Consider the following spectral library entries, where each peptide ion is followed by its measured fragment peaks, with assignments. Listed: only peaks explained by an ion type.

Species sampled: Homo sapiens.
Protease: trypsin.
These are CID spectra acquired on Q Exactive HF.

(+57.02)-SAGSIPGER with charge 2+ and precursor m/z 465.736
70.066/18.1 imm. P
84.045/1.6 imm. E-H2O
86.097/11.6 imm. L/I
117.066/63.8 a1+
127.087/1.9 int(PG-CO)
129.066/2.1 int(AG)
145.061/1.5 b1+
155.082/3.0 int(PG)
175.119/17.6 y1+
188.103/73.7 a2+
198.088/14.1 b2-H2O+
201.123/1.5 int(SI)
216.098/27.4 b2+
229.622/2.4 y4++
273.119/4.0 b3+
284.124/5.1 int(PGE)
287.135/3.5 y2-NH3+
332.156/2.3 a4+
342.141/15.1 b4-H2O+
360.151/4.2 b4+
361.183/2.5 y3+
441.209/30.7 y4-NH3+
458.236/76.7 y4+
571.320/12.9 y5+
658.352/15.8 y6+
697.363/4.2 y7-H2O+
715.374/100.0 y7+
786.410/17.4 y8+
Assignment confidence: 0.85